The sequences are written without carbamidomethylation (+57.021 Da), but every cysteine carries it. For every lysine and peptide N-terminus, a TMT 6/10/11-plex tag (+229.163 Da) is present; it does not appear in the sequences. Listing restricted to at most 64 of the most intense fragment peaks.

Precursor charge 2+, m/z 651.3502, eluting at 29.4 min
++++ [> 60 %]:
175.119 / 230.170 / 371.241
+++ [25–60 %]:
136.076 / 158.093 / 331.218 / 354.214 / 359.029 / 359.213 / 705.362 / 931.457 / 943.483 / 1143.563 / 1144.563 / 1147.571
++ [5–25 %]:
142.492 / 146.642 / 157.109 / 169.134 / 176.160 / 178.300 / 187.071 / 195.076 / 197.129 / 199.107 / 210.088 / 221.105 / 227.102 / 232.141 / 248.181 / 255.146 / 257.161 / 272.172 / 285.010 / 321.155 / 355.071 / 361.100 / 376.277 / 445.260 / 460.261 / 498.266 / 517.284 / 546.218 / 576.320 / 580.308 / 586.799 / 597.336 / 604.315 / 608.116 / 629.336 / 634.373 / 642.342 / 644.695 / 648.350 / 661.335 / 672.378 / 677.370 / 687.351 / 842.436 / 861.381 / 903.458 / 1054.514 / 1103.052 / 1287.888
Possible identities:
1. ETGSTPEPVR - 99%
Formula: C52[13C]4H93N14[15N]O20; Error: +2.5 ppm; Matched intensity: 60%; Bond coverage: 7 of 9; Protein's organism: Mus musculus; Order not shown by the fragments: P6-E7, P8-V9
What each peak is: 157.109 -> y1-H2O+ | 158.093 -> y1-NH3+ | 169.134 -> internal PV-CO | 175.119 -> y1+ | 197.129 -> internal PV | 199.107 -> internal TP | 227.102 -> internal PE | 230.170 -> intact tag | 257.161 -> y2-NH3+ | 331.218 -> a1+ | 354.214 -> y3-NH3+ | 359.213 -> b1+ | 371.241 -> y3+ | 460.261 -> b2+ | 517.284 -> b3+ | 576.320 -> a4+ | 580.308 -> y5-NH3+ | 597.336 -> y5+ | 604.315 -> b4+ | 642.342 -> prec-H2O++ | 677.370 -> a5+ | 687.351 -> b5-H2O+ | 705.362 -> b5+ | 842.436 -> y8+ | 903.458 -> a7+ | 931.457 -> b7+ | 943.483 -> y9+

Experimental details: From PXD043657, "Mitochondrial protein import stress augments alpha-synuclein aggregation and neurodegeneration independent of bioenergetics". Sample origin: Mus musculus. Sample conditions: material: spinal cord, Triton X-100 insoluble fraction; extract: 0.5% Triton X-100 insoluble fraction. The digesting enzyme was trypsin. Measurements were performed with Orbitrap Fusion Lumos as the instrument.